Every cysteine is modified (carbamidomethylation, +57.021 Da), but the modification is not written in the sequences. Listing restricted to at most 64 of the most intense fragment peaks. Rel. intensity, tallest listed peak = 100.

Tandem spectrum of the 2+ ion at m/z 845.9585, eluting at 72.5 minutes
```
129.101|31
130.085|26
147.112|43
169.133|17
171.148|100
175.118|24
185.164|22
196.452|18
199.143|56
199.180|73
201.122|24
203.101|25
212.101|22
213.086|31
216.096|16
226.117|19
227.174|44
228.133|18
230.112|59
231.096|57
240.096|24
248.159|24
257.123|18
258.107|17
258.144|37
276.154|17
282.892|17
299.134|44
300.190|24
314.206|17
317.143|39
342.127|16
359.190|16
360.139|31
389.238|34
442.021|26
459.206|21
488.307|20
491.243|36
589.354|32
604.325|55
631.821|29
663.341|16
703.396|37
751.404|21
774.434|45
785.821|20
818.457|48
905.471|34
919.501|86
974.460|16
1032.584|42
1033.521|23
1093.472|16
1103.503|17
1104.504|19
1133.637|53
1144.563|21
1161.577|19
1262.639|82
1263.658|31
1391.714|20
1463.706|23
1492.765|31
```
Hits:
1. VVTEETLTTQTVIEK | 99%
Modifications: none
Calculated monoisotopic mass: 1689.9036 Da
Precursor error: -0.7 ppm
Intensity explained: 38%
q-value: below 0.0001
Protein match: Ankyrin 3 (ANK3, A0A671XU85)
Protein's organism: Sparus aurata
Neutral mass: 1689.902 Da
Stretches of unproven order: T9-Q10
What each peak is: 147.112 is y1 | 276.154 is y2 | 389.238 is y3 | 488.307 is y4 | 589.354 is y5 | 818.457 is y7 | 919.501 is y8 | 1032.584 is y9 | 1133.637 is y10 | 1391.714 is y12 | 1492.765 is y13 | 199.143 is b2 | 300.190 is b3 | 129.101 is y1-H2O | 130.085 is y1-NH3 | 258.144 is y2-H2O | 171.148 is a2 | 342.127 is internal TEE-H2O | 360.139 is internal TEE | 459.206 is internal VTEE
Probably mixed in: ILSSQQQMAVLDQTK/2 at m/z 845.45, with 227.174 is b2 | 248.159 is y2 | 314.206 is b3 | 491.243 is y4 | 604.325 is y5 | 703.396 is y6 | 774.434 is y7 | 905.471 is y8 | 1463.706 is y13

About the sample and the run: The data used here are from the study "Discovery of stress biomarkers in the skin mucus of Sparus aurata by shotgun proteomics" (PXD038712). The sample is from Sparus aurata. The protease used was trypsin. MS used: Q Exactive.